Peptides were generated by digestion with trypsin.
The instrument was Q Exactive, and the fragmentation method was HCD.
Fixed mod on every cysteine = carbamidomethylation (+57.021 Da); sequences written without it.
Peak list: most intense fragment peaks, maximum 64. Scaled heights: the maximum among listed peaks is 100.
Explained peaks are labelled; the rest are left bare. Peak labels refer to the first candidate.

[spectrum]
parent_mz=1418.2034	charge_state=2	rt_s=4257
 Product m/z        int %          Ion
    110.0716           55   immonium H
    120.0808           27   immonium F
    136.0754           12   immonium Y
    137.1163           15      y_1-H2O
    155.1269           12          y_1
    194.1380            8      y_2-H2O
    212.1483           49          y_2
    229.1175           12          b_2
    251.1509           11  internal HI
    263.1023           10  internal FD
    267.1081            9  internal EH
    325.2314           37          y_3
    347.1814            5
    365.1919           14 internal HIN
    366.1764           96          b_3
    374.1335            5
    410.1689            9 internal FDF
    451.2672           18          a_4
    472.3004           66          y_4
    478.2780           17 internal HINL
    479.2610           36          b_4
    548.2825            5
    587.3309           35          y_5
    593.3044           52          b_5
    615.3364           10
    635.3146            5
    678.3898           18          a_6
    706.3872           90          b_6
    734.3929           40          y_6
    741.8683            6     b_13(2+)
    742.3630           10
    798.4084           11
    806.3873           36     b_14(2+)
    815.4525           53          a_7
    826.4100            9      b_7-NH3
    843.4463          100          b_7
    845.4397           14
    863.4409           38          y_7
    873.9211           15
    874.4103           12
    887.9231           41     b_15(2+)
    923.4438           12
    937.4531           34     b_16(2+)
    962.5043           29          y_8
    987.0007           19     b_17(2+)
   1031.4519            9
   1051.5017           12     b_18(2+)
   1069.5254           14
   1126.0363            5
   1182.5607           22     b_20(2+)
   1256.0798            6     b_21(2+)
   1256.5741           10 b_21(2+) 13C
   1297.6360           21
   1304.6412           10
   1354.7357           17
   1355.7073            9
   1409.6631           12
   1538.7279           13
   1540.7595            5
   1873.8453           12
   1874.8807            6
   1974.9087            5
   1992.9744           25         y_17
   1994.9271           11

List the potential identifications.
VEHINLHPELDGQEYVVEFDFLGK(+8.01)
Confidence: firm

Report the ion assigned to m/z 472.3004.
For m/z 472.3004, the assignment is y_4: the last 4 residues (FLGK), charge 1+.

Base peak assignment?
m/z 843.4463 is identified as b_7, representing the first 7 residues (VEHINLH), charge 1+.

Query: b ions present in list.
b2, b3, b4, b5, b6, b7, b13, b14, b15, b16, b17, b18, b20 and b21.

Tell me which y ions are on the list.
y1, y2, y3, y4, y5, y6, y7, y8 and y17.